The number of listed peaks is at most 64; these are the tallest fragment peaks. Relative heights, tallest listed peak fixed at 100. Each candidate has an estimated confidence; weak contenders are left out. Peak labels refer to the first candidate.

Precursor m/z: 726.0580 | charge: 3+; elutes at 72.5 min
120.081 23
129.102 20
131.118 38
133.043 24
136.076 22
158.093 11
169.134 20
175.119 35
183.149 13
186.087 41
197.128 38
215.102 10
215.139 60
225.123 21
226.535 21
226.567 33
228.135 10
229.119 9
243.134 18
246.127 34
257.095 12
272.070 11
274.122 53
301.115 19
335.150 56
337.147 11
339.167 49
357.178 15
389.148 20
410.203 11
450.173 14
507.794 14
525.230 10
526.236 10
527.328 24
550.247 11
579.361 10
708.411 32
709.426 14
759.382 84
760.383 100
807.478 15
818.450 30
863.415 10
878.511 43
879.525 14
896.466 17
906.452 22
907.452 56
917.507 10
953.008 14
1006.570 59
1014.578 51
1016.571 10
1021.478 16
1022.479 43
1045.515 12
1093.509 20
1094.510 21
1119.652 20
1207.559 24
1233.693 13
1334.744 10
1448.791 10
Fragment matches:
175.12	y1 +R
527.33	y5
818.45	y7 +YQ
917.51	y8 +V
1014.58	y9 +P
507.79	y9++
863.42	b7
158.09	y1-NH3
1045.52	b9-H2O
120.08	immonium F
133.04	immonium C(cam)
136.08	immonium Y
Best candidate: KFVVDNC[Carbamidomethyl]ISVPVYQPVGVR
How sure: 90%
Theoretical neutral mass: 2175.1510 Da
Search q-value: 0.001
Protein match: ABC-type dipeptide transport system, periplasmic component (Ferpe_0761, H9UBI5)
Precursor neutral mass: 2175.152 Da
Cleavage: one end was not made by the enzyme
Stretches of unproven order: K1-C7, I8-V10, Y13-Q14, P15-V18

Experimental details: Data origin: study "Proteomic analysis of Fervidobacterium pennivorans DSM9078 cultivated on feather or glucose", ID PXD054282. organism=Fervidobacterium pennivorans DSM 9078. Recorded for this sample: strain: DSM 9078; genome: CP003260. Protease used: trypsin. Acquisition was done on Orbitrap Exploris 480.